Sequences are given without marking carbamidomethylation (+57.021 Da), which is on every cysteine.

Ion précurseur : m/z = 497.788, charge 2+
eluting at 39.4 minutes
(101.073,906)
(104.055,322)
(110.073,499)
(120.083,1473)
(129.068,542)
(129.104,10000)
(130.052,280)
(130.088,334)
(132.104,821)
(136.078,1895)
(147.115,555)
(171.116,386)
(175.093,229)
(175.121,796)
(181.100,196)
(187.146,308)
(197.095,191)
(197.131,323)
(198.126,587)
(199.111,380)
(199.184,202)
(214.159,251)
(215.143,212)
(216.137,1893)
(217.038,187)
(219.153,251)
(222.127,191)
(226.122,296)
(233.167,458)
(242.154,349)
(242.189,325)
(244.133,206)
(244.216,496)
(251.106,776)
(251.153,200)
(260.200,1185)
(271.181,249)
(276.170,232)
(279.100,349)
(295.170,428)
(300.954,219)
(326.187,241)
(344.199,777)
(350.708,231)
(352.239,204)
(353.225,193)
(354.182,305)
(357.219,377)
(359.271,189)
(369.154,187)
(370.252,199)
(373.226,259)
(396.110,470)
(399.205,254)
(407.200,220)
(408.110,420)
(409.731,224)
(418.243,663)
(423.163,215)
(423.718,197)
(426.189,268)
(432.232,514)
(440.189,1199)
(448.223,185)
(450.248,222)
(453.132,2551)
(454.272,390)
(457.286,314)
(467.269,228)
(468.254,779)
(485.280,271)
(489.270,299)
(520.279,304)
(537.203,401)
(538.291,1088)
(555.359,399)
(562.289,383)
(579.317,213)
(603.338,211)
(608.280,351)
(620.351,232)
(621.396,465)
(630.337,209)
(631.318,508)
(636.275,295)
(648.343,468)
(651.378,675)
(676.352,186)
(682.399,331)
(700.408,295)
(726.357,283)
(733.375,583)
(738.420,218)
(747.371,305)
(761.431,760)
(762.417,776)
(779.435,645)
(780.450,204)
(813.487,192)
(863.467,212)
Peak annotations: {"132.104": "y1+", "295.170": "y2+", "538.291": "y4+", "651.378": "y5+", "326.187": "y5++", "779.435": "y6+", "454.272": "y7++", "216.137": "b2+", "344.199": "b3+", "457.286": "b4+", "700.408": "b6+", "350.708": "b6++", "863.467": "b7+", "432.232": "b7++", "520.279": "y4-H2O+", "761.431": "y6-H2O+", "762.417": "y6-NH3+", "198.126": "b2-H2O+", "199.111": "b2-NH3+", "682.399": "b6-H2O+", "423.718": "b7-NH3++", "489.270": "precursor-NH3++", "357.219": "internal LKD", "370.252": "internal KQL", "407.200": "internal KDY", "485.280": "internal QLKD", "101.073": "Q immonium", "136.078": "Y immonium"}
Best candidate: SKQLKDYL (99%)
Modifications: none; Share of listed intensity explained: 30%; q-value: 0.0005; Neutral mass: 993.561 Da; Order taken from the database: K5-D6

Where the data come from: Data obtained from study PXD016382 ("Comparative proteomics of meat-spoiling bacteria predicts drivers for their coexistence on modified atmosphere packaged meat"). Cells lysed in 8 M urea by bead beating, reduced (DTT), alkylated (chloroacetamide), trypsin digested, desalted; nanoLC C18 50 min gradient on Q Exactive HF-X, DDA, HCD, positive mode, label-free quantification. The sample: material: bacterial cells; medium: meat simulation medium; time: exponential growth phase. The enzyme used for digestion was trypsin. Data were collected with HCD fragmentation on Q Exactive HF-X.